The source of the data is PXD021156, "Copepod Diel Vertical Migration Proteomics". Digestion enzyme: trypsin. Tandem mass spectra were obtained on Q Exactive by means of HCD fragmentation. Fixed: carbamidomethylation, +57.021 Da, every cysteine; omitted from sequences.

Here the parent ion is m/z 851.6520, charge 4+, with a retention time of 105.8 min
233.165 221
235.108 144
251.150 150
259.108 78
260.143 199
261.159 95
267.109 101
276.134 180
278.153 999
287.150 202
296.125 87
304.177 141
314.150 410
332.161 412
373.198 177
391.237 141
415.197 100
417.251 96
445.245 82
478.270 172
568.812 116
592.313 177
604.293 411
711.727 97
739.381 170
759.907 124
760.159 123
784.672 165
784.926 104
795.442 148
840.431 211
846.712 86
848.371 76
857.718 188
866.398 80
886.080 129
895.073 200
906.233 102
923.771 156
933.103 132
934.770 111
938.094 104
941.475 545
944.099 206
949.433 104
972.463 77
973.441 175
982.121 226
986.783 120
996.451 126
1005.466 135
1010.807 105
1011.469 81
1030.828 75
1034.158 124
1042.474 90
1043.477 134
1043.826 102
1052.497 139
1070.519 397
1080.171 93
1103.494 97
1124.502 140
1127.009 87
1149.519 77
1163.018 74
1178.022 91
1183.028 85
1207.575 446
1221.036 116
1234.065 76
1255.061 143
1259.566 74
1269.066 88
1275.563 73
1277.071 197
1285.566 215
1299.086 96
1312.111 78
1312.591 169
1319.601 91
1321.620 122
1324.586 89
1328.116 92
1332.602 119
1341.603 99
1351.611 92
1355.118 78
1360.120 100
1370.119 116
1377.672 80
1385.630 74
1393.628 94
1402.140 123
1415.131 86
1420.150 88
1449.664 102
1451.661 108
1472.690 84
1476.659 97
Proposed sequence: RCPEALFQPSFLGM(+15.99)ESCGIHETTFNSIMK (moderate, 65%); alternatively RCP(+15.99)EALFQPSFLGMESCGIHETTFNSIMK (very weak, 10%); alternatively RCPEALFQP(+15.99)SFLGMESCGIHETTFNSIMK (very weak, 10%)
Localization is not certain.
Neutral mass: 3402.579 Da
Ions assigned under the best match:
260.14,y2-H2O
278.15,y2
314.15,int(PSF-H2O)
332.16,int(PSF)
391.24,y3
445.25,int(PSFL)
478.27,y4
592.31,y5
604.29,y10^2+
739.38,y6
840.43,y7
938.09,b24^3+
941.48,y8
1052.50,y9-H2O
1070.52,y9
1207.58,y10
1324.59,b23-NH3^2+
1377.67,y12